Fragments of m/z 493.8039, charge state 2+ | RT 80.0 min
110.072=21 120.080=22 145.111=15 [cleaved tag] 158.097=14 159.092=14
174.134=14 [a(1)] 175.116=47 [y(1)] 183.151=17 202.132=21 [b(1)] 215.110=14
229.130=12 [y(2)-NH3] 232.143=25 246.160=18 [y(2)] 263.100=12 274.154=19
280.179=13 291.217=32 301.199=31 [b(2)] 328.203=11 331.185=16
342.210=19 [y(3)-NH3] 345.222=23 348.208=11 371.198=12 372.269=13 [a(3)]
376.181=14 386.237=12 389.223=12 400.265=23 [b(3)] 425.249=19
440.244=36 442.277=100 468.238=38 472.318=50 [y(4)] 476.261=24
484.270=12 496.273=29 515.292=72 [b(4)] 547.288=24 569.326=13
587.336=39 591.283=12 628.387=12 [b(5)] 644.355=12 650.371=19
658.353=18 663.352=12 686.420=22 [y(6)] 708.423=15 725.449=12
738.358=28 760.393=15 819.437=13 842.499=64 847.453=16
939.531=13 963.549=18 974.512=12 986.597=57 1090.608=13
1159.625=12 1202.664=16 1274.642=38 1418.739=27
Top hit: [iTRAQ4plex]-GVVDILAR
Match confidence: confident
Formula: C41[13C]3H79N12[15N]O12 | Share of listed intensity explained: 25% | Backbone bonds with an ion: 7 of 7 | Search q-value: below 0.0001 | Protein: PTS sugar transporter subunit IIA (DN052_11350, A0A2W1KGV8) | Protein positions: 122-129 | Taxon: Acidithiobacillus ferrooxidans

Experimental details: Material from Acidithiobacillus ferrooxidans ATCC 53993 was analysed. Recorded for this sample: strain: ATCC 53993; material: cells; itraq mix: control (114), adapted to 100 mM CdSO4 (115), 60 min shock in 75 mM CdSO4 (116). Proteins were cut into peptides with trypsin. Spectrometer: TripleTOF 5600.